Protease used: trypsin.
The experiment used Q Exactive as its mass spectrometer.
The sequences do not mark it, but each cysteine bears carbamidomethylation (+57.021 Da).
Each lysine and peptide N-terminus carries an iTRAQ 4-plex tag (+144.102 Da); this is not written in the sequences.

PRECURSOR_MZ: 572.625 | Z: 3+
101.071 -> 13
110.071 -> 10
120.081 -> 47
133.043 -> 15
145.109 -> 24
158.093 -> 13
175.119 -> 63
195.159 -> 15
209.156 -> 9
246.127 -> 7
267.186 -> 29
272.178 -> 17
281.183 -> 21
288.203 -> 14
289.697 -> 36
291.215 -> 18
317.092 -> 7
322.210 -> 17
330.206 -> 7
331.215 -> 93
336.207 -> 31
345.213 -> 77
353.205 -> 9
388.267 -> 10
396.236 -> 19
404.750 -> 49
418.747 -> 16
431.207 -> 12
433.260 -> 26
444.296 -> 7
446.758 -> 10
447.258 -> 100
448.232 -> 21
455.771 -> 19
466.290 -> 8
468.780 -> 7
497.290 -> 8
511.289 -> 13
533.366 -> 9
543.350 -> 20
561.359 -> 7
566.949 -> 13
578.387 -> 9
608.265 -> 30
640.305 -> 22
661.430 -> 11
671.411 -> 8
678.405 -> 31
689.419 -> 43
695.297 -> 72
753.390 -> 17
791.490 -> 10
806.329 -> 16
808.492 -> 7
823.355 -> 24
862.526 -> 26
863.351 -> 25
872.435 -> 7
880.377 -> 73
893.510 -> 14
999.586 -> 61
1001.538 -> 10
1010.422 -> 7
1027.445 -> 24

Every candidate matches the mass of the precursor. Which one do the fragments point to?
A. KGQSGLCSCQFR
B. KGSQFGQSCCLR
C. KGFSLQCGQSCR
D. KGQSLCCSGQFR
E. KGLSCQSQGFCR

B = KGSQFGQSCCLR.

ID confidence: 0.99
Peak labels: y1+ = 175.12, y2+ = 288.20, y3+ = 448.23, y4+ = 608.27, y5+ = 695.30, y6+ = 823.36, y7+ = 880.38, y8+ = 1027.45, b1++ = 209.16, b3+ = 561.36, b3++ = 281.18, b4+ = 689.42, b4++ = 345.21, b5++ = 418.75, b6+ = 893.51, b6++ = 447.26, b7++ = 511.29, y1-NH3+ = 158.09, y3-NH3+ = 431.21, y6-NH3+ = 806.33, y7-NH3+ = 863.35, y8-NH3+ = 1010.42, b3-H2O+ = 543.35, b3-H2O++ = 272.18, b4-H2O+ = 671.41, b4-H2O++ = 336.21, a3+ = 533.37, prec-NH3+++ = 566.95, imm(Q) = 101.07, imm(F) = 120.08, imm(C(cam)) = 133.04, whole tag = 145.11